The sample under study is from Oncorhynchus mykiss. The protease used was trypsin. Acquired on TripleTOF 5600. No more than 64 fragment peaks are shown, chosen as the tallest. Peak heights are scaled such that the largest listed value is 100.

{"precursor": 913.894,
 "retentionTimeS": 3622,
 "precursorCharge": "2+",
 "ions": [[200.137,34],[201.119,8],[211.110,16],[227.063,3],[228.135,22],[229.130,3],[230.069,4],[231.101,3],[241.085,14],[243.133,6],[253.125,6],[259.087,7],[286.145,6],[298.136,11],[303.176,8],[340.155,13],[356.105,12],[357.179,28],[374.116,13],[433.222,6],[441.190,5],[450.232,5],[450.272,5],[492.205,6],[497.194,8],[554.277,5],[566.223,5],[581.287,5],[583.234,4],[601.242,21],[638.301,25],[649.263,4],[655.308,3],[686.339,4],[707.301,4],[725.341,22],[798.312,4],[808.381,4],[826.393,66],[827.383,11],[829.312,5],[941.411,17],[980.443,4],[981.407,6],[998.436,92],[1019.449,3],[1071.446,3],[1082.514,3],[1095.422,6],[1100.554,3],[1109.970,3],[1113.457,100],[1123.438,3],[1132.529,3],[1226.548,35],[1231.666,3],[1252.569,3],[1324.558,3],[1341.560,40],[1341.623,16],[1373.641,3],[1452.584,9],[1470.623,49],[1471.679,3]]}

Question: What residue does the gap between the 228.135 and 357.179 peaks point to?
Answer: The gap amounts to 129.044; the matching residue is glutamate (E) at residue mass 129.043.

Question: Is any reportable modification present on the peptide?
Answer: No modifications to list.

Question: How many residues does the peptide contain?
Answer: 16 residues.

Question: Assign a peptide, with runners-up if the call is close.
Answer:
1. NLEEDIDGDTSGMFQR - 99%

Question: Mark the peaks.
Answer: y2 = 303.176 | y4 = 581.287 | y5 = 638.301 | y6 = 725.341 | y7 = 826.393 | y8 = 941.411 | y9 = 998.436 | y10 = 1113.457 | y11 = 1226.548 | y12 = 1341.560 | y13 = 1470.623 | b2 = 228.135 | b3 = 357.179 | b5 = 601.242 | y2-NH3 = 286.145 | y3-NH3 = 433.222 | y7-H2O = 808.381 | y9-H2O = 980.443 | y9-NH3 = 981.407 | y12-NH3 = 1324.558 | y13-H2O = 1452.584 | b2-NH3 = 211.110 | b3-NH3 = 340.155 | b5-H2O = 583.234 | a2 = 200.137 | LE internal = 243.133 | EED internal = 374.116

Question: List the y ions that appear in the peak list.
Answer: y2, y4, y5, y6, y7, y8, y9, y10, y11, y12 and y13.

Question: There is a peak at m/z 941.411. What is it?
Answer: The signal at m/z 941.411 is annotated y8: the last 8 residues (DTSGMFQR), charge 1+.

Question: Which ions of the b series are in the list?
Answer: b2, b3 and b5.

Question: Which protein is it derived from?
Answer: Annexin (A0A8C7S008), residues 205 to 220; it is shared, with other genes numbering 3.